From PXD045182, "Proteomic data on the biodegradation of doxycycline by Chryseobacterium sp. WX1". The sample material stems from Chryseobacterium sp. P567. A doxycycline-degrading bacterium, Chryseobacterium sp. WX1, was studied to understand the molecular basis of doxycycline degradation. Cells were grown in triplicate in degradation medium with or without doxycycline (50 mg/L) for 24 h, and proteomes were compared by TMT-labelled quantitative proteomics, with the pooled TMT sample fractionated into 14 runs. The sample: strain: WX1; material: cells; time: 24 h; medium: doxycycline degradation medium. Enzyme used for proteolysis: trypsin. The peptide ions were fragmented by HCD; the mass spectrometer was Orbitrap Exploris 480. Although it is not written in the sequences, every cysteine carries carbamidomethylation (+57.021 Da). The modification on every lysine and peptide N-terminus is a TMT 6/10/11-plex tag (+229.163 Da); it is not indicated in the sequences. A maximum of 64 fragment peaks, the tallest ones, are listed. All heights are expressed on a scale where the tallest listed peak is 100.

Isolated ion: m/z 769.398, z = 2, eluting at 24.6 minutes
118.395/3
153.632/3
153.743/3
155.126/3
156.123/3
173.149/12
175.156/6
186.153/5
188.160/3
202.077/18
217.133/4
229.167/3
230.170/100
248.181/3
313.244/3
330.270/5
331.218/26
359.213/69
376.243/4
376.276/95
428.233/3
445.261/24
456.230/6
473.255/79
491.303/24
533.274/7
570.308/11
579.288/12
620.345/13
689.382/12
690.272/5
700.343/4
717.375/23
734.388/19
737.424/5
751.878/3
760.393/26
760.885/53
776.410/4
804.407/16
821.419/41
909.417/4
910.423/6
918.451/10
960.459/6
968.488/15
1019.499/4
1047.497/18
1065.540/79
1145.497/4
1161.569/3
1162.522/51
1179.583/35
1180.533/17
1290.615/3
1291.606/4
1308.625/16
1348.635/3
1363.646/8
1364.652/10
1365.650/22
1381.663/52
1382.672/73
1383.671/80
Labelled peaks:
* 230.170 = whole tag
* 331.218 = a_1
* 359.213 = b_1
* 376.276 = y_1
* 445.261 = a_2
* 456.230 = b_2-17
* 473.255 = b_2
* 491.303 = y_2
* 533.274 = y_7(2+)
* 570.308 = b_3
* 620.345 = y_3
* 689.382 = a_4
* 690.272 = int PFSNED
* 700.343 = b_4-17
* 717.375 = b_4
* 734.388 = y_4
* 760.393 = parent-18(2+)
* 760.885 = parent-17(2+)
* 776.410 = a_5
* 804.407 = b_5
* 821.419 = y_5
* 918.451 = b_6
* 968.488 = y_6
* 1019.499 = a_7
* 1047.497 = b_7
* 1065.540 = y_7
* 1145.497 = b_8-17
* 1161.569 = y_8-18
* 1162.522 = b_8
* 1179.583 = y_8
Sequence: ENPFSNEDK, probability 99%
Bond coverage: 8 of 8
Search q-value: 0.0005
Protein match: GNAT family N-acetyltransferase (EU348_10545, A0A411DMJ9)
Neutral mass: 1536.781 Da
Order not fixed by the main ion series: none